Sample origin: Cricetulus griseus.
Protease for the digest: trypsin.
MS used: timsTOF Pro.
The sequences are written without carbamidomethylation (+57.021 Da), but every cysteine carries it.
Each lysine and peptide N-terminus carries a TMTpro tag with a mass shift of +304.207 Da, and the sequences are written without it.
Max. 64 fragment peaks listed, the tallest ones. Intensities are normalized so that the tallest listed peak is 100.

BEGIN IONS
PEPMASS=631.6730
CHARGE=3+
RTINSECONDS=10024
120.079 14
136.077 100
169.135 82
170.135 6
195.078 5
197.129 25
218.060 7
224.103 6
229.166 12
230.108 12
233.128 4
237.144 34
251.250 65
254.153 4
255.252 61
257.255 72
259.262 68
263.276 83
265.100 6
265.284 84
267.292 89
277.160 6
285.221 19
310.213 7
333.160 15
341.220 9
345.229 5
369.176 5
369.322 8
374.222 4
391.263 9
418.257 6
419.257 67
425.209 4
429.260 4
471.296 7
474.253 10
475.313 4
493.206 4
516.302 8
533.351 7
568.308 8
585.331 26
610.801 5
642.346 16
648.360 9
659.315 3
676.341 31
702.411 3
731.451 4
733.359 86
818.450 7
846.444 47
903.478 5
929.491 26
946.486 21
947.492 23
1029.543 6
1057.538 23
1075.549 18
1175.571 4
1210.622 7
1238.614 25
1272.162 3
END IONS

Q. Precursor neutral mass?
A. 1891.997 Da, obtained as 3 × (m/z − 1.00728).

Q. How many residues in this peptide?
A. The peptide is 14 residues long.

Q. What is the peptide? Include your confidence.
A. NPCGLTQYIPVLVD, probability 99%

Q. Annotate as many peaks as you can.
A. 136.077 -> Y immonium; 310.213 -> internal-IPV; 391.263 -> a1; 419.257 -> b1; 659.315 -> b3-17; 676.341 -> b3; 733.359 -> b4; 818.450 -> a5; 846.444 -> b5; 929.491 -> b6-18; 947.492 -> b6; 1057.538 -> b7-18; 1075.549 -> b7; 1210.622 -> a8; 1238.614 -> b8

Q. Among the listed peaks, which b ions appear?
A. b1, b3, b4, b5, b6, b7 and b8.

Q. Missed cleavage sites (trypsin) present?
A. Zero missed sites.